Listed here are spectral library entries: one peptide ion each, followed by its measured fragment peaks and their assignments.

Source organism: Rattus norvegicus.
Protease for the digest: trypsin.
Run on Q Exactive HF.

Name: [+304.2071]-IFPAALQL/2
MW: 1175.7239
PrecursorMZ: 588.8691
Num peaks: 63
110.071 2
120.081 13 Imm-F
136.076 2
141.102 2 internal PA-CO
157.134 8 internal AL-CO
159.092 3
169.097 4 internal PA
173.128 1
175.086 3
175.119 3
183.149 1
185.128 4 internal AL
197.128 11
225.123 4
230.170 3
240.134 7 internal PAA
241.118 1
242.150 46 y2-H2O
243.134 25 y2-NH3
260.160 8 y2
283.187 2
288.203 1
305.215 8 cleaved tag
312.190 2
316.166 1 internal FPA
323.225 2
340.185 1
348.257 3
356.217 2 y3-NH3
367.232 9
387.204 1 internal FPAA
390.304 12 a1
401.286 2
402.750 1
409.208 1
417.295 1
418.298 58 b1
440.283 1
451.320 9
472.291 1
477.263 2
516.313 3
521.376 2
537.372 5 a2
546.358 1
548.372 1
549.339 4
564.364 2
564.404 3
565.367 100 b2
629.398 2
662.420 27 b3
703.416 11
705.462 10 a4
733.457 74 b4
776.500 14 a5
803.489 1
804.493 95 b5
833.431 1
889.582 3 a6
904.470 1
914.552 1
917.578 12 b6
Certainty: 99%

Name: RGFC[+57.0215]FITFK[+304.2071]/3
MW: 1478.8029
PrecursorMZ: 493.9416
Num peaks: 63
110.071 9
116.016 11
120.081 100 Imm-F
136.076 1
156.077 1
157.108 1
175.119 2
197.103 1 b2-NH3
215.139 3 internal IT
221.128 11
230.170 5
233.165 2
233.180 1
305.214 6 cleaved tag
323.225 1
333.203 2 a3
361.198 7 b3
378.225 14
388.288 4
404.283 2
420.241 2
430.219 11
440.282 1
445.273 2
450.317 1
451.320 58 y1
461.304 1
463.283 7
476.207 2
489.335 1
504.202 2 b4-NH3
521.228 48 b4
549.293 1
551.351 7
566.347 2
577.288 2
592.289 3
598.388 36 y2
623.275 7
640.302 67 a5
660.414 1
668.297 53 b5
679.431 3
681.426 2 y3-H2O
688.410 5
691.358 2
699.435 34 y3
736.359 3
753.386 28 a6
781.381 12 b6
810.407 1
812.518 2 y4
826.533 1
827.535 3
830.545 1
831.549 1
832.551 2
837.408 1
838.398 6
854.433 8 a7
864.417 11 b7-H2O
882.428 9 b7
983.493 2
Certainty: 99%

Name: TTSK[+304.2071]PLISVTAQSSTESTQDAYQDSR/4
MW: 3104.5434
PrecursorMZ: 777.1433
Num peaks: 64
136.076 16 Imm-Y
171.076 10
175.108 14 a2
175.119 10 y1
183.149 25 internal PL-CO
185.092 9 b2-H2O
203.102 17 b2
211.144 38 internal PL
244.093 7 internal QD
254.113 8
262.151 62 y2
270.145 7
272.124 9 b3-H2O
301.151 9 internal TAQ
305.214 21 cleaved tag
324.228 18 internal PLI
341.182 8
377.178 18 y3
388.288 43
393.250 11
411.260 8 internal PLIS
492.318 8
502.331 25 internal SK[+304.2071]-H2O
505.236 28 y4
520.341 23 internal SK[+304.2071]
593.364 7
603.379 13
649.383 8
664.403 7
668.300 54 y5
694.443 13 a4
704.426 37 b4-H2O
722.437 81 b4
730.478 7 internal SK[+304.2071]PL
739.337 77 y6
854.364 100 y7
914.562 10 b6-H2O
932.574 21 b6
964.411 11 y8-H2O
965.397 21 y8-NH3
982.423 53 y8
1009.638 7
1027.647 18 b7-H2O
1045.658 34 b7
1083.470 33 y9
1114.680 12 b8-H2O
1132.690 13 b8
1134.479 19
1170.502 48 y10
1213.748 18 b9-H2O
1231.759 13 b9
1241.771 9
1299.545 16 y11
1314.795 15 b10-H2O
1332.806 14 b10
1367.822 9
1385.834 15 b11-H2O
1400.593 10 y12
1403.844 11 b11
1487.624 7 y13
1531.902 8 b12
1574.656 9 y14
1600.921 7 b13-H2O
1618.934 16 b13
Certainty: 99%

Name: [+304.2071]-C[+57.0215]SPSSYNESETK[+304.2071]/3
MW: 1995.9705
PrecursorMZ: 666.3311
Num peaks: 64
110.071 44
136.076 74 Imm-Y
175.119 7
189.087 5
199.071 5
216.098 5 internal NE-CO
223.108 8
226.082 9 internal NE-H2O
230.170 14
233.180 7
236.103 5
244.093 12 internal NE
254.112 5
278.113 9 internal YN
289.162 15
305.214 13 cleaved tag
313.114 4
323.225 8
362.235 6
388.288 7
433.273 13
451.320 58 y1
465.245 25 b1
502.294 9
524.282 7 a2
534.266 8 b2-H2O
552.277 59 b2
552.367 76 y2
567.311 27
573.332 9
575.337 9
594.306 11
595.303 100
634.404 11
638.346 56
663.399 11 y3-H2O
681.410 28 y3
708.369 6 a4
718.351 18 b4-H2O
736.365 39 b4
750.432 8 y4-H2O
768.442 47 y4
787.372 14
795.398 12 a5
805.383 56 b5-H2O
819.417 6
823.393 63 b5
837.427 21
852.347 5
879.475 7 y5-H2O
897.484 11 y5
909.368 31
946.492 4
958.462 12 a6
968.446 10 b6-H2O
974.486 7
986.456 26 b6
1011.526 7 y6
1022.452 17
1100.499 17 b7
1229.542 21 b8
1380.761 6
1932.992 7
1996.002 82
Certainty: 99%